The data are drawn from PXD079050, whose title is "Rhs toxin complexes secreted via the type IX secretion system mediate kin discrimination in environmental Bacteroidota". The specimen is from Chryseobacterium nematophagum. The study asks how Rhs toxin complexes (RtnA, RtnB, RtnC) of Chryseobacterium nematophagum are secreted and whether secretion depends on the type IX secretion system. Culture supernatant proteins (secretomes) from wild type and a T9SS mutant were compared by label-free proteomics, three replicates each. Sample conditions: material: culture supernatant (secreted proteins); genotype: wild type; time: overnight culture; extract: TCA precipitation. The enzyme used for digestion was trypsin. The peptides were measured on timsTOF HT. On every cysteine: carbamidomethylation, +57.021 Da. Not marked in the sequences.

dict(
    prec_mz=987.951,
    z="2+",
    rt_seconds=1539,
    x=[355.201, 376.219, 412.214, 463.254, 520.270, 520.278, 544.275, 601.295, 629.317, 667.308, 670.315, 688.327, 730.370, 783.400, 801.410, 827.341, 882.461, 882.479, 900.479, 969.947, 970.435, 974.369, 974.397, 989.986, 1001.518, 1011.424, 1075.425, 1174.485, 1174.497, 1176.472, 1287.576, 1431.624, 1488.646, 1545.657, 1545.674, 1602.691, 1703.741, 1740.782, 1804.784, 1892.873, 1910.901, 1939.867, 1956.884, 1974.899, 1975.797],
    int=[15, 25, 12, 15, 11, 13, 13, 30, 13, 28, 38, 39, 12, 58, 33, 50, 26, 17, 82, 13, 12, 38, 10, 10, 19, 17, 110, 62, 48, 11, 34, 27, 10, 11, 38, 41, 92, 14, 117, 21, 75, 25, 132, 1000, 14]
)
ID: AVTTGGGGSIVTM(+15.99)CM(+15.99)GSGATK
Probability: 0.99
Also possible: none close
Theoretical neutral mass: 1973.8856 Da | Explained intensity: 83% | Backbone bonds with an ion: 16 of 20 | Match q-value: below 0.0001 | Protein's organism: Chryseobacterium nematophagum
Assignments: 355.201 is b4-H2O, 376.219 is y4, 412.214 is b5-H2O, 463.254 is y5, 520.270 is y6, 544.275 is b7, 601.295 is b8, 667.308 is y7, 670.315 is b9-H2O, 688.327 is b9, 783.400 is b10-H2O, 801.410 is b10, 827.341 is y8, 882.461 is b11-H2O, 900.479 is b11, 974.369 is y9, 1001.518 is b12, 1011.424 is y10-CH4SO, 1075.425 is y10, 1174.485 is y11, 1287.576 is y12, 1431.624 is y14, 1488.646 is y15, 1545.674 is y16, 1602.691 is y17, 1703.741 is y18, 1740.782 is y19-CH4SO, 1804.784 is y19, 1974.899 is prec